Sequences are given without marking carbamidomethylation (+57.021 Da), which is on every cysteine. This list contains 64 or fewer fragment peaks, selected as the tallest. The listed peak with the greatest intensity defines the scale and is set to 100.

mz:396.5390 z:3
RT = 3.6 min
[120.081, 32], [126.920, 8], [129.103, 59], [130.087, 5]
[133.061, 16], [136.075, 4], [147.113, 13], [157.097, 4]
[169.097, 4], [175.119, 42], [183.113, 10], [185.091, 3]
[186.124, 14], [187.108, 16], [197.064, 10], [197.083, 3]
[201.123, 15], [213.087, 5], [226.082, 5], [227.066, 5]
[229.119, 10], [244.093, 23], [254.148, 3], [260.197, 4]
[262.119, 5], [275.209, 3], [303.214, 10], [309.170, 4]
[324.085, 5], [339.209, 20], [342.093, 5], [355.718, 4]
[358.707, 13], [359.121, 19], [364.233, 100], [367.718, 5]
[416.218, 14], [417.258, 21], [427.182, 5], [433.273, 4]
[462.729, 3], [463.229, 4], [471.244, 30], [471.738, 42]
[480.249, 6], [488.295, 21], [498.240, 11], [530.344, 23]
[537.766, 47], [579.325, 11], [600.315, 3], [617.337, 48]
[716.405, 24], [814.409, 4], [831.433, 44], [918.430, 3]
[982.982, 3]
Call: IDQDVENAKR
Conf.: secure
Modified residues: none | Theoretical neutral mass: 1186.5942 Da | Explained intensity: 49% | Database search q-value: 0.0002 | Precursor neutral mass: 1186.595 Da | Residues whose order the peaks leave open: N7-A8
Matched peaks:
[120.081, 32] none, [126.920, 8] none, [129.103, 59] none, [130.087, 5] none
[133.061, 16] none, [136.075, 4] none, [147.113, 13] none, [157.097, 4] none
[169.097, 4] none, [175.119, 42] y1, [183.113, 10] none, [185.091, 3] none
[186.124, 14] none, [187.108, 16] none, [197.064, 10] none, [197.083, 3] none
[201.123, 15] a2, [213.087, 5] none, [226.082, 5] none, [227.066, 5] none
[229.119, 10] b2, [244.093, 23] int(DQ), [254.148, 3] none, [260.197, 4] none
[262.119, 5] none, [275.209, 3] none, [303.214, 10] y2, [309.170, 4] y5 2+
[324.085, 5] none, [339.209, 20] none, [342.093, 5] none, [355.718, 4] none
[358.707, 13] y6 2+, [359.121, 19] int(DQD), [364.233, 100] none, [367.718, 5] none
[416.218, 14] y7 2+, [417.258, 21] none, [427.182, 5] none, [433.273, 4] none
[462.729, 3] none, [463.229, 4] none, [471.244, 30] y8-H2O 2+, [471.738, 42] y8-NH3 2+
[480.249, 6] y8 2+, [488.295, 21] y4, [498.240, 11] b9-H2O 2+, [530.344, 23] none
[537.766, 47] y9 2+, [579.325, 11] none, [600.315, 3] y5-NH3, [617.337, 48] y5
[716.405, 24] y6, [814.409, 4] y7-NH3, [831.433, 44] y7, [918.430, 3] none
[982.982, 3] none

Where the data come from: Protease used: trypsin. Frag. method: HCD.